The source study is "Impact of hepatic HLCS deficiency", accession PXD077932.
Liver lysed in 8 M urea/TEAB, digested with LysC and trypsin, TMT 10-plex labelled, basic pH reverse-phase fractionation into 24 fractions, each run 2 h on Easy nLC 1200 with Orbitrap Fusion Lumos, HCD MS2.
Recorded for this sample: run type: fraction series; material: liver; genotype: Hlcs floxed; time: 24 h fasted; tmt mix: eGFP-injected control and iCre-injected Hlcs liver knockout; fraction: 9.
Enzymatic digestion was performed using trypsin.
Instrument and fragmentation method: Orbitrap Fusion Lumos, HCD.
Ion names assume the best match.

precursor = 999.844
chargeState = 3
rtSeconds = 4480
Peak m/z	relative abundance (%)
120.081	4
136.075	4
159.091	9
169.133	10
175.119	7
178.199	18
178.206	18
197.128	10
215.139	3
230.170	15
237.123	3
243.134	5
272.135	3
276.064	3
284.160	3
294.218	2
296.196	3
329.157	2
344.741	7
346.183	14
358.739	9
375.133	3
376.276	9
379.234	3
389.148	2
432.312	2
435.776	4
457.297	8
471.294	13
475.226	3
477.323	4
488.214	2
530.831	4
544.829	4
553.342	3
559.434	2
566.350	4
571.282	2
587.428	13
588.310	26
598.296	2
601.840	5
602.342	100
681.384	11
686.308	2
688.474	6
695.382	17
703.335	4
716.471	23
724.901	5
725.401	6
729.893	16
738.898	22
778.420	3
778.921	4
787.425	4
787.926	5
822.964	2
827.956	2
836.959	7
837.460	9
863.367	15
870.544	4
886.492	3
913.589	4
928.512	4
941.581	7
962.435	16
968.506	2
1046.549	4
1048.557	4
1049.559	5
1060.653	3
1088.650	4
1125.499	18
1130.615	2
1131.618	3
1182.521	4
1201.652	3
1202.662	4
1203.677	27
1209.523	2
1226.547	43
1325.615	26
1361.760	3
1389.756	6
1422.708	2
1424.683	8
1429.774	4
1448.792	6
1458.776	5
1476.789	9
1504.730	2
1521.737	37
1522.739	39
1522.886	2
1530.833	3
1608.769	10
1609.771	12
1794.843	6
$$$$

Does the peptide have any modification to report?
Yes, the peptide bears a TMT 6/10/11-plex tag on the N-terminus, a TMT 6/10/11-plex tag on K1 and carbamidomethylation on C16.

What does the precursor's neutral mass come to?
2996.510 Da; that is (m/z − 1.00728) times 3.

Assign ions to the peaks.
  175.119 y1
  346.183 y3
  475.226 y4
  588.310 y5
  703.335 y6
  863.367 y7
  962.435 y8
  1125.499 y9
  1226.547 y10
  1325.615 y11
  1424.683 y12
  1521.737 y13
  1608.769 y14
  1794.843 y15
  587.428 b1
  294.218 b1++
  716.471 b2
  358.739 b2++
  870.544 b4
  435.776 b4++
  941.581 b5
  471.294 b5++
  1088.650 b6
  544.829 b6++
  1203.677 b7
  602.342 b7++
  1389.756 b8
  695.382 b8++
  1476.789 b9
  738.898 b9++
  787.425 b10++
  836.959 b11++
  886.492 b12++
  272.135 y2-NH3
  329.157 y3-NH3
  571.282 y5-NH3
  686.308 y6-NH3
  1209.523 y10-NH3
  1458.776 b9-H2O
  729.893 b9-H2O++
  778.420 b10-H2O++
  827.956 b11-H2O++
  559.434 a1
  688.474 a2
  913.589 a5
  1060.653 a6
  1361.760 a8
  1448.792 a9
  169.133 internal-PV-CO
  197.128 internal-PV
  215.139 internal-LE-CO
  243.134 internal-LE
  276.064 internal-C(+57.02)D
  284.160 internal-SPV
  296.196 internal-PVV
  375.133 internal-VC(+57.02)D
  389.148 internal-DWS
  488.214 internal-VC(+57.02)DL
  120.081 immonium F
  136.075 immonium Y
  159.091 immonium W
  230.170 tag ion
  778.921 b10-H2O++ isotope
  787.926 b10++ isotope
  837.460 b11++ isotope
  1522.739 y13 isotope
  1609.771 y14 isotope

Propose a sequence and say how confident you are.
(+229.16)-K(+229.16)EPGAFDWSPVVTYVC(+57.02)DLEGNR [99%]

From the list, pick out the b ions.
b1, b2, b4, b5, b6, b7, b8, b9, b10, b11 and b12.

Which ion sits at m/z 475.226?
You are looking at y4 at m/z 475.226, which corresponds to the last 4 residues (EGNR), charge 1+.

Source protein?
Nicotinamide N-methyltransferase (Nnmt, O55239), residues 100 to 121.